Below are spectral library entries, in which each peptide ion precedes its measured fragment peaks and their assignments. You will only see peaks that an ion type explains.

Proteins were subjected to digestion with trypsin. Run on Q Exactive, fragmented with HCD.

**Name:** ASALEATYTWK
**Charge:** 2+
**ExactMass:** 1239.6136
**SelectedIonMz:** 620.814
M/Z  Relative  label
86.097  80.3  Imm-L/I
129.102  17.9  y1-H2O+
131.081  21.0  a2+
141.065  13.3  b2-H2O+
147.112  13.0  y1+
157.133  59.0  AL-CO internal
159.076  28.3  b2+
185.128  29.2  AL internal
212.102  100.0  b3-H2O+
215.138  10.1  LE-CO internal
230.112  43.9  b3+
243.133  14.1  LE internal
314.169  9.9  ALE internal
315.202  18.8  a4+
333.191  21.8  y2+
343.197  9.3  b4+
434.237  21.7  y3+
597.299  18.5  y4+
698.347  29.3  y5+
769.385  69.6  y6+
880.415  15.0  y7-H2O+
898.426  99.3  y7+
1011.509  36.2  y8+
1082.542  16.5  y9+
//
Confidence in the match: 99%

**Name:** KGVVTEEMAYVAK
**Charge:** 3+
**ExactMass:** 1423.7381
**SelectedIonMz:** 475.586
M/Z  Relative  label
102.055  91.7  Imm-E
104.053  60.3  Imm-M
129.102  58.8  y1-H2O+
130.086  20.4  y1-NH3+
136.075  69.7  Imm-Y
147.112  52.7  y1+
201.123  23.6  y2-NH3+
218.149  58.7  y2+
317.217  43.5  y3+
334.174  33.0  AYV internal
384.258  52.8  b4+
467.298  31.5  b5-H2O+
480.281  59.6  y4+
485.307  22.3  b5+
551.316  100.0  y5+
614.349  48.1  b6+
682.356  54.7  y6+
743.391  76.4  b7+
811.398  33.9  y7+
//
Confidence in the match: 99%

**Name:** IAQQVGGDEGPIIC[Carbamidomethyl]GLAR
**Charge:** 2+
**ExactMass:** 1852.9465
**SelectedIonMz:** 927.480
M/Z  Relative  label
175.118  47.0  y1+
200.139  18.7  QV-CO internal
228.133  21.4  QV internal
257.123  34.1  QQ internal
313.186  29.7  b3+
328.160  19.1  AQQ internal
416.260  22.1  y4+
427.230  21.6  AQQV internal
441.244  45.7  b4+
540.312  37.9  b5+
576.288  51.4  y5+
826.414  22.0  y16-H2O++
899.513  72.1  y8+
956.531  100.0  y9+
1257.621  30.9  y12+
1413.707  49.9  y14+
//
Confidence in the match: 98%